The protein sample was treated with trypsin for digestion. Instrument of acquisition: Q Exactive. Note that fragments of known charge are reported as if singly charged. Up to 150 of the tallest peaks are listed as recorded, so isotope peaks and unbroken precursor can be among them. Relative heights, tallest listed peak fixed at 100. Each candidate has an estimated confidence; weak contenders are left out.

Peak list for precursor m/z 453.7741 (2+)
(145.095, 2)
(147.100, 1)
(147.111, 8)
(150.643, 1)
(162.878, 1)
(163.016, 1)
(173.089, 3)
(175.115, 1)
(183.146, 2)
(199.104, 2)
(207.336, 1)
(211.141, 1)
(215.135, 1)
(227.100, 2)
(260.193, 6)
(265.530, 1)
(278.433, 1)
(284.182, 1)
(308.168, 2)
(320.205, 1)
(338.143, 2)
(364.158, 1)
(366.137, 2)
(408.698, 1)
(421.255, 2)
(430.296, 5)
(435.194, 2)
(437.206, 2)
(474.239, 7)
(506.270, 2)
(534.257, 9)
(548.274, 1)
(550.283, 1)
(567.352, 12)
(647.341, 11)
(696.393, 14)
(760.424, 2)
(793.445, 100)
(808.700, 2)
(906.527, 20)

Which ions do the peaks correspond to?
147.11 = y1, 260.19 = y2, 430.30 = y4, 567.35 = y5, 284.18 = y5(2+), 696.39 = y6, 793.45 = y7, 211.14 = b2, 548.27 = b5, 647.34 = b6, 760.42 = b7, 183.15 = a2, 906.53 = precursor, 199.10 = internal-PE-28, 227.10 = internal-PE, 308.17 = internal-HAV, 338.14 = internal-EHA, 364.16 = internal-PEH, 435.19 = internal-PEHA, 437.21 = internal-EHAV, 534.26 = internal-PEHAV

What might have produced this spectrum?
LPEHAVLK
Match confidence: 0.99